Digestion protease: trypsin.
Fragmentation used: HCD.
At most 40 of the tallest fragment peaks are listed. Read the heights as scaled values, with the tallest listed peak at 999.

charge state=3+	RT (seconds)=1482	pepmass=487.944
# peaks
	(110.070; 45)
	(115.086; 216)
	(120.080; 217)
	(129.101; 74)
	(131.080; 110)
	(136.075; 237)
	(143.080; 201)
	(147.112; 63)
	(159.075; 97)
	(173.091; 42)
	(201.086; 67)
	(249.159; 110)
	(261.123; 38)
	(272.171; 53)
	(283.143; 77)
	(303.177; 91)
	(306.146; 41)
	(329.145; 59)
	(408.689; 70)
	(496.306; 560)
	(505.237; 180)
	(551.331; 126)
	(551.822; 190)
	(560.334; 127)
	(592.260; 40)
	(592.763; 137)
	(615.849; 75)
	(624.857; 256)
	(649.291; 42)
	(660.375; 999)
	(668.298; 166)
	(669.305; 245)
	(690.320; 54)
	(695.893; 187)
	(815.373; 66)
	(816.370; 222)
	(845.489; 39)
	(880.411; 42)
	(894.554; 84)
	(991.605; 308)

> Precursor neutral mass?
The expression (m/z − 1.00728) × 3 evaluates to 1460.810 Da.

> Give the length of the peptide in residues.
The peptide has 14 residues.

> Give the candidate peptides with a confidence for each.
AAAEQPPARPVQVK - 0.99

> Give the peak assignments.
660.375 [y12^2+], 496.306 [y9^2+], 991.605 [y9], 624.857 [y11^2+], 115.086 [a2], 143.080 [b2], 551.822 [y10-NH3^2+], 695.893 [y13^2+], 560.334 [y10^2+], 894.554 [y8], 615.849 [y11-H2O^2+], 129.101 [y1-H2O], 201.086 [internal-AE], 147.112 [y1], 329.145 [internal-AEQ], 173.091 [internal-AE-CO]

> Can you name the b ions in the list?
b2.